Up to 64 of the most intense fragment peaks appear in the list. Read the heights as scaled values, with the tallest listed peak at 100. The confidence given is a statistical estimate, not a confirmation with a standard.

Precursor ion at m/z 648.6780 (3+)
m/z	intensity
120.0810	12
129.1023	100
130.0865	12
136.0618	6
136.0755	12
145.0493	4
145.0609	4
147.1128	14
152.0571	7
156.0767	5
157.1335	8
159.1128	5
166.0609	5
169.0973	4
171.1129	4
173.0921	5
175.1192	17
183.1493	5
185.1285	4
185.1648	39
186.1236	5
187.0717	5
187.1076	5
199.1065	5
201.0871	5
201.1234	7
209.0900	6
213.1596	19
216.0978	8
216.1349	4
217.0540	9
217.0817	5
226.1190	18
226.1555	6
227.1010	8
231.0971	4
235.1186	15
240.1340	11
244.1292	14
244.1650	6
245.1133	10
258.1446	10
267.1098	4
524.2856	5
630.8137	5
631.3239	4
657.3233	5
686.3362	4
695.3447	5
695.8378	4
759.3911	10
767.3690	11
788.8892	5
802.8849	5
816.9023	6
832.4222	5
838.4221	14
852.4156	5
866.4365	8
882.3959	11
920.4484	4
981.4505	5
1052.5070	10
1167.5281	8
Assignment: VIVDKESPRPGQQSFEK, 90%
Mods: none
Chemical formula: C85H138N24O28
Theoretical neutral mass: 1943.0112 Da
Mass error: +0.5 ppm
Backbone bonds with an ion: 7 of 16
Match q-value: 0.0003
Precursor neutral mass: 1943.012 Da
Peptide ends: one end was not made by the enzyme
Peak assignments: y1 at 147.1128, y8 at 920.4484, y11^2 at 630.8137, y12^2 at 695.3447, y13^2 at 759.3911, y14^2 at 816.9023, y15^2 at 866.4365, b2 at 213.1596, y1-H2O at 129.1023, y1-NH3 at 130.0865, y2-H2O at 258.1446, y12-H2O^2 at 686.3362, a2 at 185.1648, immonium F at 120.0810

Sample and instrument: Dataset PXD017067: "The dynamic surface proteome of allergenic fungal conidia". Sample details: organism: Alternaria alternata; material: resting conidia. Peptides were produced with trypsin as the protease. The instrument was Q Exactive.